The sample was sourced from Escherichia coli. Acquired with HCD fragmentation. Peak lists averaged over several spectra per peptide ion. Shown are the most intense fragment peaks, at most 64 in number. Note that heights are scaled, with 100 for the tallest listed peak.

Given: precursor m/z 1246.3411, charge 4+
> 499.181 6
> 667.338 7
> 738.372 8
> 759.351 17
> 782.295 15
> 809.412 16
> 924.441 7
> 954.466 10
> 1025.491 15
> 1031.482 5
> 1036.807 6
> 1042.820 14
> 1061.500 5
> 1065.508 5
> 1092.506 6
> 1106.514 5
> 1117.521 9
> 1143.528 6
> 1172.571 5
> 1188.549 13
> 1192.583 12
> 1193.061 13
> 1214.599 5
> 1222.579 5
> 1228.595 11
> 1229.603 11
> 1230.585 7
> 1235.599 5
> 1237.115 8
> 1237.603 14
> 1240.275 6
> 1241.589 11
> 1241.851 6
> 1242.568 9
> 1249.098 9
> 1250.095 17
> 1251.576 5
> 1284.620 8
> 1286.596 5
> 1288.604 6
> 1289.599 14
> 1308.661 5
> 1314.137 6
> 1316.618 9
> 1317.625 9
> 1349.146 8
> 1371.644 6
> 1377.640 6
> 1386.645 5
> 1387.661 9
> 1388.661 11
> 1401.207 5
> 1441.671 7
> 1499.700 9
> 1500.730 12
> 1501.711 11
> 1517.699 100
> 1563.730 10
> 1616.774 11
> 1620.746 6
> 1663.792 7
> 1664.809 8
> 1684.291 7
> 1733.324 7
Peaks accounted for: 667.338 -> y6, 738.372 -> y7, 809.412 -> y8, 924.441 -> y9, 1025.491 -> y10, 1188.549 -> y11, 1289.599 -> y12, 1517.699 -> y14, 759.351 -> y14++, 1616.774 -> y15, 1143.528 -> y21++, 499.181 -> b5, 782.295 -> b8, 1061.500 -> b20++, 1192.583 -> b22++, 1249.098 -> b23++, 1284.620 -> b24++, 1349.146 -> b25++, 1377.640 -> b26++, 1441.671 -> b27++, 1733.324 -> b32++, 1499.700 -> y14-H2O, 1106.514 -> y20-NH3++, 1241.851 -> prec-H2O++++
Possible peptides:
1. DGPDNPAN[Deamidated]GPRPLYNVEKDAYVLAEGQNELQVPMTYTDAAGNTFTK [0.85]
Chemical formula: C217H329N57O76S; Calculated mass: 4981.3352 Da; Intensity explained: 49%; Species: Escherichia coli